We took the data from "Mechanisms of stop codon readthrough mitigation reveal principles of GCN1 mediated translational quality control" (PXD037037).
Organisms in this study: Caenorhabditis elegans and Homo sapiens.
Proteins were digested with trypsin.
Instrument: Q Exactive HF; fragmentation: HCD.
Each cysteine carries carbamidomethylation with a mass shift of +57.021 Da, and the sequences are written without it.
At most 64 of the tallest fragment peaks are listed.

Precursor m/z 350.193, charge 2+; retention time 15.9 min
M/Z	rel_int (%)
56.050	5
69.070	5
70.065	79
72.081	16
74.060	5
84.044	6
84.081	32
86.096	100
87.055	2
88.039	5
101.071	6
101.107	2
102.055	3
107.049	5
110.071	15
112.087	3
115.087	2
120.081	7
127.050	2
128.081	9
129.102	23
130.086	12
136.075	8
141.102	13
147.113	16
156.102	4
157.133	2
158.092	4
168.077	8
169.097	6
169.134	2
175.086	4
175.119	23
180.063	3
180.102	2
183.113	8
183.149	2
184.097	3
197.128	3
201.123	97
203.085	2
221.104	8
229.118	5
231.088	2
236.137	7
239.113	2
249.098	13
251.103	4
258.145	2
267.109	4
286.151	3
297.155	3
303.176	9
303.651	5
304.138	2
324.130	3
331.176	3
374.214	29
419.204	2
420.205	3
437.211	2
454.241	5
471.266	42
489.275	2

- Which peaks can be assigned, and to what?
  175.12,y1+ +R
303.18,y3+ +AG
374.21,y4+ +A
471.27,y5+ +P
236.14,y5++
229.12,b2+ +EV
158.09,y1-NH3+
286.15,y3-NH3+
454.24,y5-NH3+
102.06,a1+
201.12,a2+
141.10,internal-PA-CO
169.10,internal-PA
169.13,internal-VP-CO
197.13,internal-VP
297.16,internal-PAAG
70.07,immonium P
72.08,immonium V
84.04,immonium E-H2O
112.09,immonium R-NH3

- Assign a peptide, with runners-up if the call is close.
  EVPAAGR - 85%